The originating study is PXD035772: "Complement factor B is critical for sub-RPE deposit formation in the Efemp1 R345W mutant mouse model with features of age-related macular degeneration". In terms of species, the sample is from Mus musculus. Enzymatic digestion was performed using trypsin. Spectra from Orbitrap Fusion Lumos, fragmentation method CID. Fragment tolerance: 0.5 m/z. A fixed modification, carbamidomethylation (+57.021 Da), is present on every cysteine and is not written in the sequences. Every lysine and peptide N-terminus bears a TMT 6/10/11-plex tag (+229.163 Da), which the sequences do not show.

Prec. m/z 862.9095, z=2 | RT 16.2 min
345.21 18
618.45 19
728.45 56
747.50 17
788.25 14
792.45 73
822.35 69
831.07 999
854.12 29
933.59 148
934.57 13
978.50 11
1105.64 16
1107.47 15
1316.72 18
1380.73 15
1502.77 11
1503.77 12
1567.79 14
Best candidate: DM(+15.99)QGDGEEQNK
Posterior probability: 0.99
Could also be: none in contention
Formula: C63[13C]8H115N17[15N]2O28S | Precursor mass error: -2.6 ppm | Share of listed intensity explained: 23% | Bonds covered: 5 of 10 | Taxon: Mus musculus | Precursor neutral mass: 1723.804 Da | Stretches of unproven order: M2-Q3, G4-D5, G6-E7, Q9-K11
Ions assigned: {"618.45": "y3", "747.50": "y4", "933.59": "y6", "1105.64": "y8", "1380.73": "y10", "792.45": "b5", "978.50": "b7", "1107.47": "b8", "854.12": "parent-H2O²⁺", "934.57": "y6 isotope"}